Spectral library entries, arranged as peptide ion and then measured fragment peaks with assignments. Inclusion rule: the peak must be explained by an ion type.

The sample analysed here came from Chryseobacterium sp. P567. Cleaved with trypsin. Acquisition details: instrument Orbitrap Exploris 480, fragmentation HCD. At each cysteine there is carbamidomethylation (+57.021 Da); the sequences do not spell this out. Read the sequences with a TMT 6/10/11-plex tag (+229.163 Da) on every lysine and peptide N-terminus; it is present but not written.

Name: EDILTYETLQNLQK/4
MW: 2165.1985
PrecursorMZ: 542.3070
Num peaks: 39
136.076 73 Y immonium
187.144 13 int. LT-28
197.128 4 int. LT-18
213.087 9 int. ET-18
215.139 9 int. LT
230.170 25 intact tag
231.098 5 int. ET
237.123 19 int. TY-28
242.150 9 int. LQ
243.109 8 int. QN
244.157 5 y2-17^2
265.118 14 int. TY
293.113 12 int. YE
343.198 4 int. TLQ
356.193 7 int. LQN
359.213 5 b1
376.151 11 int. TYE-18
376.276 83 y1
394.161 11 int. TYE
474.239 92 b2
486.326 7 y2-18
487.307 27 y2-17
495.209 4 int. TYET
504.334 100 y2
559.329 10 a3
587.324 98 b3
617.418 22 y3
672.415 5 a4
700.408 49 b4
714.435 7 y4-17
731.461 27 y4
783.444 30 b5-18
801.455 27 b5
842.492 10 y5-17
859.519 12 y5
964.519 7 b6
1093.562 6 b7
1176.598 7 b8-18
1194.605 4 b8
Estimated probability: 99%

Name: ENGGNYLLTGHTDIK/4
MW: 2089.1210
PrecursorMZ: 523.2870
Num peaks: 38
110.071 39 H immonium
136.076 100 Y immonium
167.093 7 int. GH-28
187.144 5 int. LT-28
195.088 13 int. GH
215.139 4 int. LT
230.170 17 intact tag
239.114 3 int. HT
296.135 9 int. TGH
359.213 9 b1
376.276 49 y1
409.220 5 int. LTGH
412.745 18 y5-18^2
421.751 16 y5^2
441.256 13 y6-18^2
450.261 8 y6^2
473.256 11 b2
489.359 26 y2
491.780 11 y7-18^2
500.785 18 y7^2
530.277 14 b3
548.322 15 y8-18^2
557.327 25 y8^2
570.272 7 b4-17
587.298 26 b4
604.386 27 y3
604.864 5 y9-18^2
613.869 8 y9^2
673.346 14 a5
684.314 3 b5-17
687.425 4 y4-18
701.341 73 b5
705.434 44 y4
836.409 10 a6
842.497 3 y5
847.378 5 b6-17
864.403 22 b6
899.514 6 y6
Estimated probability: 99%

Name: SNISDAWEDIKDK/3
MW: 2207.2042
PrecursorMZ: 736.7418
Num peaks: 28
159.091 18 W immonium
230.170 100 intact tag
317.202 13 b1
376.275 65 y1
424.783 7 y3^2
431.244 19 b2
481.325 85 y4^2
491.302 16 y2
538.838 16 y5^2
603.359 6 y6^2
696.399 9 y7^2
718.392 6 a5
730.737 14 parent-18^3
731.070 23 parent-17^3
731.917 14 y8^2
746.386 28 b5
817.422 26 b6
848.559 11 y3
859.460 8 b11^2
916.972 26 b12^2
946.509 6 y12^2
947.010 8 y12^2 M+1
961.642 6 y4
1003.501 8 b7
1076.670 7 y5
1132.546 8 b8
1205.713 7 y6
1247.571 29 b9
Estimated probability: 99%